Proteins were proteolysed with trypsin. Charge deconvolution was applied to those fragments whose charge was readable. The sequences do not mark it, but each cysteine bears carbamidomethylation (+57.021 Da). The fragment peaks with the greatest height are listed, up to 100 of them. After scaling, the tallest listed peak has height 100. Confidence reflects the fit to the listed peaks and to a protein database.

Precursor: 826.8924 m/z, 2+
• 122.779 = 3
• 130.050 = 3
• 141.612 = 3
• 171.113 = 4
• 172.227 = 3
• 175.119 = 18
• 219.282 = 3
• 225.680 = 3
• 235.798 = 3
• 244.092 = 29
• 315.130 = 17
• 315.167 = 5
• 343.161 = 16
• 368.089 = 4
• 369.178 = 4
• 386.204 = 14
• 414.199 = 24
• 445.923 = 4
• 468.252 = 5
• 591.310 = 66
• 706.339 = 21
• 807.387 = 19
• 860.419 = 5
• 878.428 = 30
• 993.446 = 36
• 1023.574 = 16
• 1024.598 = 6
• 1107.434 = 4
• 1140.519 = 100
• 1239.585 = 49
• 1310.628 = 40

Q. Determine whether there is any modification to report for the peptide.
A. Yes, the peptide bears deamidation on N11.

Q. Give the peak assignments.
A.
171.113	int(VA)
175.119	y1
244.092	b3
315.167	a4
343.161	b4
386.204	y3-NH3
414.199	b5
591.310	y5
706.339	y6
807.387	y7
860.419	y8-H2O
878.428	y8
993.446	y9
1140.519	y10
1239.585	y11
1310.628	y12

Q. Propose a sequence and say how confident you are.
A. GGEVAVFDATN[Deamidated]STLDR
Match confidence: confident
Competing matches: none

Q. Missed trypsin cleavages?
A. There are none.

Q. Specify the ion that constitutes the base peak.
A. The signal at m/z 1140.519 is annotated y10: the last 10 residues (FDATNSTLDR), charge 1+.

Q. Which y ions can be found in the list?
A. y1, y5, y6, y7, y8, y9, y10, y11 and y12.

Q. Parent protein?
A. 6-phosphofructo-2-kinase/fructose-2, 6-bisphosphatase isoform X1 (LOC118269058, A0A9R0EK07, Spodoptera frugiperda), residues 149 to 164 (not unique: other genes encoding it, 2).